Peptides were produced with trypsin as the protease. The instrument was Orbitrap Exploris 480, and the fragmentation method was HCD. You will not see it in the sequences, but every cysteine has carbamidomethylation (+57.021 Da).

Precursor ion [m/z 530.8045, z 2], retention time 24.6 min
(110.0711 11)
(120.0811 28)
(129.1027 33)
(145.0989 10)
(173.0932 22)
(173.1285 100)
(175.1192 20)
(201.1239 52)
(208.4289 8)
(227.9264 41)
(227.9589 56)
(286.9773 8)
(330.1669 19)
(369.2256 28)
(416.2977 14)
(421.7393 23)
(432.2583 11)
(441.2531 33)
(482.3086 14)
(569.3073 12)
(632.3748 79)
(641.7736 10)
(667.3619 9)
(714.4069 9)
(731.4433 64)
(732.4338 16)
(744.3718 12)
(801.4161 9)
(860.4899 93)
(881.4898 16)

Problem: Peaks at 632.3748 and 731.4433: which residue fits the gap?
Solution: Gap 99.0685: valine (V), residue mass 99.0684.

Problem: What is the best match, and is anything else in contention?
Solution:
1. SLEVSERLK (confidence 99%)

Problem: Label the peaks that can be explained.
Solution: [(173.1285, "a_2"), (860.4899, "y_7"), (632.3748, "y_5"), (731.4433, "y_6"), (201.1239, "b_2"), (129.1027, "y_1-H2O"), (421.7393, "y_7-H2O²⁺"), (330.1669, "b_3"), (416.2977, "y_3"), (801.4161, "b_7")]

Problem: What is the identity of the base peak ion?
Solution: The peak at m/z 173.1285 comes from a_2, that is, the first 2 residues (SL), charge 1+, minus CO.

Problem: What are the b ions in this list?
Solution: b2, b3 and b7.

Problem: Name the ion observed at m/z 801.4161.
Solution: m/z 801.4161 is identified as b_7, representing the first 7 residues (SLEVSER), charge 1+.